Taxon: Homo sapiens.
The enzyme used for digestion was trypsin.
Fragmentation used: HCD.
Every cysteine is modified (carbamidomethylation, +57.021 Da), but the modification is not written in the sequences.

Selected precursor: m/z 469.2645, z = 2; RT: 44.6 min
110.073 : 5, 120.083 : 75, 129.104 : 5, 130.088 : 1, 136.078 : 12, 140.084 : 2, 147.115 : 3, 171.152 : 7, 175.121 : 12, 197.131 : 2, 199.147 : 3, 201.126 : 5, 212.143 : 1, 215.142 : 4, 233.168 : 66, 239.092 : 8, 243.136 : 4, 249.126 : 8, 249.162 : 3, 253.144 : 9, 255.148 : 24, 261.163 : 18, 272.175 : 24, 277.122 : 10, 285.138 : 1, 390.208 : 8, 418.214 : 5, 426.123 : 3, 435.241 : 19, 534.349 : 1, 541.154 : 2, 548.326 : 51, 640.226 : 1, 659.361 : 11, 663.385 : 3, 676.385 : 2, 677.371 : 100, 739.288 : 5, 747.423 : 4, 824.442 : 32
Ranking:
1. LFQ(+0.98)LYPR (99%)
PTMs: deamidation on Q3
Elemental formula: C46H68N10O11
Intensity explained: 84%
Bond coverage: 6 of 6
Taxon: Homo sapiens
Observed mass: 936.514 Da
Residues whose order the peaks leave open: none
Fragment ions:
110.073 : 5 "?", 120.083 : 75 "imm. F", 129.104 : 5 "?", 130.088 : 1 "?", 136.078 : 12 "imm. Y", 140.084 : 2 "?", 147.115 : 3 "?", 171.152 : 7 "?", 175.121 : 12 "y1", 197.131 : 2 "?", 199.147 : 3 "?", 201.126 : 5 "?", 212.143 : 1 "?", 215.142 : 4 "internal Q(+0.98)L-CO", 233.168 : 66 "a2", 239.092 : 8 "?", 243.136 : 4 "internal Q(+0.98)L", 249.126 : 8 "internal FQ(+0.98)-CO", 249.162 : 3 "?", 253.144 : 9 "?", 255.148 : 24 "y2-NH3", 261.163 : 18 "b2", 272.175 : 24 "y2", 277.122 : 10 "internal FQ(+0.98)", 285.138 : 1 "?", 390.208 : 8 "b3", 418.214 : 5 "y3-NH3", 426.123 : 3 "?", 435.241 : 19 "y3", 534.349 : 1 "?", 541.154 : 2 "?", 548.326 : 51 "y4", 640.226 : 1 "?", 659.361 : 11 "?", 663.385 : 3 "?", 676.385 : 2 "?", 677.371 : 100 "y5", 739.288 : 5 "?", 747.423 : 4 "?", 824.442 : 32 "y6"